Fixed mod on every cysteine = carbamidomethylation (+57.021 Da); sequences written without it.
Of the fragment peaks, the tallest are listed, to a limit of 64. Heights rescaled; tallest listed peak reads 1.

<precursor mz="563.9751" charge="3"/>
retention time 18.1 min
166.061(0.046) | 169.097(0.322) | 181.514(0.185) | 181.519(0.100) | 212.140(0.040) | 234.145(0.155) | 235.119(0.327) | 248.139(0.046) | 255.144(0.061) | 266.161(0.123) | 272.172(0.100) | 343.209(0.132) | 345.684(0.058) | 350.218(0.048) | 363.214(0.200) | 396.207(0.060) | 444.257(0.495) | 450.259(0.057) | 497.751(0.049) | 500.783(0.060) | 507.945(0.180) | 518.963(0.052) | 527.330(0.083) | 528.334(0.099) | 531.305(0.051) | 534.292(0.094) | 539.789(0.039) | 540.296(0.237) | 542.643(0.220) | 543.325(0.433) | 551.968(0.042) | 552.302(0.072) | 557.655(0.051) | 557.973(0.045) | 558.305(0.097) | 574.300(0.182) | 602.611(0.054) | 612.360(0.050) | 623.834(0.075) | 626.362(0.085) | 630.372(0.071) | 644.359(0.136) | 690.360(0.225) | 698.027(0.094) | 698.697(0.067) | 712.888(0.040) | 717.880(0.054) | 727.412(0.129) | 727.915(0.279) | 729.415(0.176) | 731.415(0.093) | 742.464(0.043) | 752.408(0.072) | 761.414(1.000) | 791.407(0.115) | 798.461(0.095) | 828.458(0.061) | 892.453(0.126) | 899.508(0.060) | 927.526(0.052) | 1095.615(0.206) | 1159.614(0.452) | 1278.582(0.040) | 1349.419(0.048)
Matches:
1) APPHKPAVTTM[+15.9949]VTAPR [99%]
Modified residues: oxidation on M11
Molecular formula: C74H124N22O21S
Theoretical neutral mass: 1688.9032 Da
Error: +0.2 ppm
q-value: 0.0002
Taxon: Chlamydomonas reinhardtii
Measured neutral mass: 1688.903 Da
Order taken from the database: P6-V8, P15-R16
Peak identities: 169.097 b2 | 235.119 int(PH) | 248.139 b3-H2O | 255.144 y2-NH3 | 266.161 int(HK) | 272.172 y2 | 343.209 y3 | 345.684 y6^2 | 363.214 int(PHK) | 396.207 y7^2 | 444.257 y4 | 450.259 b9^2 | 500.783 b10^2 | 507.945 y14^3 | 531.305 b5 | 540.296 y15^3 | 542.643 precursor-CH4SO^3 | 543.325 y5 | 557.973 precursor-H2O^3 | 558.305 precursor-NH3^3 | 574.300 b11^2 | 612.360 y12-CH4SO^2 | 623.834 b12^2 | 626.362 y6-CH4SO | 630.372 int(PHKPAV) | 644.359 y12^2 | 690.360 y6 | 712.888 y13^2 | 727.412 y7-CH4SO | 729.415 y14-CH4SO^2 | 752.408 y14-H2O^2 | 761.414 y14^2 | 791.407 y7 | 798.461 b8 | 828.458 y8-CH4SO | 892.453 y8 | 899.508 b9 | 927.526 y9-CH4SO | 1095.615 y11-CH4SO | 1159.614 y11

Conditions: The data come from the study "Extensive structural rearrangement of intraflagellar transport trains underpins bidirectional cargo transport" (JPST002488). The sample was sourced from Chlamydomonas reinhardtii. The sample: strain: CC-4422 (dhc1b-3, mt+); genotype: dhc1b-3 temperature-sensitive dynein-2 heavy chain mutant; material: cilia; treatment: 34 °C for 10 hours, in situ DSSO cross-linking; medium: Tris-acetate-phosphate (TAP); extract: DSSO cross-linked peptides, size exclusion chromatography fraction; fraction: SEC C4. The protease here was trypsin. Tandem mass spectra were obtained on Orbitrap Eclipse.